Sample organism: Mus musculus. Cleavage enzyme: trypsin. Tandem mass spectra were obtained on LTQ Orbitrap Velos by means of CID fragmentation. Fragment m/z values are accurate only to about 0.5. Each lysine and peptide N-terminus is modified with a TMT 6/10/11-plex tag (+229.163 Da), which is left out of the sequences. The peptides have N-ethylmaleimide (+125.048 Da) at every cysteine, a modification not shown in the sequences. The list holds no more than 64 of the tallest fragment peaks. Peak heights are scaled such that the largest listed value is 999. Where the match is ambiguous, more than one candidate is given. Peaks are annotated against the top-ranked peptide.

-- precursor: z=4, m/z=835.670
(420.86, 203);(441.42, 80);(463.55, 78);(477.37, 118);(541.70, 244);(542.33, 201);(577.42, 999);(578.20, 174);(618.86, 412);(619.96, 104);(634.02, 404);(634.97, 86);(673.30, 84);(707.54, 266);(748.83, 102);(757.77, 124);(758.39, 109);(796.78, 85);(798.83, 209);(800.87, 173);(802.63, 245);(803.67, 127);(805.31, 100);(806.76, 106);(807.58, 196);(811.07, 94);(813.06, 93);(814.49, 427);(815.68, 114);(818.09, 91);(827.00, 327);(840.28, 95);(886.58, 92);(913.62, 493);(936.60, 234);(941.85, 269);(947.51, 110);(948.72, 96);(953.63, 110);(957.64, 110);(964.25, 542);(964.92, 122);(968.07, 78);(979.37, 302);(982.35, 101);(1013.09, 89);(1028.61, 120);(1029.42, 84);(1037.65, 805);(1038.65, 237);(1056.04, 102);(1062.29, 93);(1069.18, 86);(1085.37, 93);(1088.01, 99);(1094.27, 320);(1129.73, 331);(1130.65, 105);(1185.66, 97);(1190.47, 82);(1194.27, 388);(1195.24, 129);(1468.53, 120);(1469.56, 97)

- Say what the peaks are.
  577.42 (b9²⁺), 1037.65 (y15²⁺), 964.25 (y14²⁺), 913.62 (y13²⁺), 634.02 (b10²⁺), 1194.27 (y18²⁺), 1129.73 (y17²⁺), 1094.27 (y16²⁺), 979.37 (b22³⁺), 707.54 (b11²⁺), 541.70 (b8²⁺), 936.60 (b13²⁺), 420.86 (b6²⁺), 757.77 (b12²⁺), 1468.53 (y12 or b22²⁺), 477.37 (b7²⁺), 953.63 (b7), 947.51 (y8), 1056.04 (b24³⁺), 840.28 (b6), 1062.29 (y9), 1190.47 (y10)

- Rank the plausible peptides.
  GHTDAEIEAIFTKYDQDGDQELTER, 0.99